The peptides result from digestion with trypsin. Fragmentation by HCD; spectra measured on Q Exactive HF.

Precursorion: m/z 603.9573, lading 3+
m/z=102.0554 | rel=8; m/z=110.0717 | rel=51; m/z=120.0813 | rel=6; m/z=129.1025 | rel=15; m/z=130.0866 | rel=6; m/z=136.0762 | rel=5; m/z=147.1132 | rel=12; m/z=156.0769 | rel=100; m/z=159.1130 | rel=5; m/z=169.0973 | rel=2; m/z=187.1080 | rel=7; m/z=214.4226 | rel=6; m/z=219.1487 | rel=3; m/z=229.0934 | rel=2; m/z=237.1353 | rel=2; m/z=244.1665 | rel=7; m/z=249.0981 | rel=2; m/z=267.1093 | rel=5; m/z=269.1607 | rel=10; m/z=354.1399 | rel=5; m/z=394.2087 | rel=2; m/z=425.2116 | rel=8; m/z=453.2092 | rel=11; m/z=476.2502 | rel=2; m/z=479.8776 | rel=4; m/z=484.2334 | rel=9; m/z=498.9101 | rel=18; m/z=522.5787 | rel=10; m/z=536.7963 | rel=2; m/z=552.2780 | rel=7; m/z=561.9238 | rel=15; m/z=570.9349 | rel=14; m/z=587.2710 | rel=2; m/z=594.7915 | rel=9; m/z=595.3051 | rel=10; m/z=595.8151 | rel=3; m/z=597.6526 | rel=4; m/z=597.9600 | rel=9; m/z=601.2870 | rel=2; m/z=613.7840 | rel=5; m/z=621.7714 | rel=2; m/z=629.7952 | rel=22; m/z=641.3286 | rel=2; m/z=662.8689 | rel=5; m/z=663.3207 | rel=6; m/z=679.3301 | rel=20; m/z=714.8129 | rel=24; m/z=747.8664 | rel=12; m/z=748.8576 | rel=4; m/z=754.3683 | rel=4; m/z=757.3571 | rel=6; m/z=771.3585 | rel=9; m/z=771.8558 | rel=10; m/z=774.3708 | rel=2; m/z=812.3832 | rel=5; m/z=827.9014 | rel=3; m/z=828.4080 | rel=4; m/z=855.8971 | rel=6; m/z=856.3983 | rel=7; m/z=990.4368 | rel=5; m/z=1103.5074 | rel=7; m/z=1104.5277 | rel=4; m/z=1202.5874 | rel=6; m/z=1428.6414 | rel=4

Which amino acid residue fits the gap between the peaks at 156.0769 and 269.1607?
The residue mass of leucine or isoleucine (L/I) is 113.0841, which matches the gap of 113.0838.

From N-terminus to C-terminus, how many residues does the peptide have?
It has 16 residues.

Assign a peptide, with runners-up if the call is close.
VSEHVGSRTQDECILH
Posterior probability: 0.99

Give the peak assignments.
E immonium at 102.0554, H immonium at 110.0717, y(1) at 156.0769, a(2) at 159.1130, b(2)-H2O at 169.0973, b(2) at 187.1080, internal HV at 237.1353, internal EH-H2O at 249.0981, internal EH at 267.1093, y(2) at 269.1607, internal SEH at 354.1399, a(4) at 425.2116, b(4) at 453.2092, y(13)+++ at 498.9101, b(5) at 552.2780, y(15)+++ at 570.9349, precursor-H2O+++ at 597.9600, y(10)++ at 601.2870, y(11)++ at 629.7952, y(12)++ at 679.3301, b(13)++ at 714.8129, y(13)++ at 747.8664, b(14)++ at 771.3585, b(14)++ iso1 at 771.8558, y(14)++ at 812.3832, b(15)++ at 827.9014, b(15)++ iso1 at 828.4080, y(15)++ at 855.8971, y(15)++ iso1 at 856.3983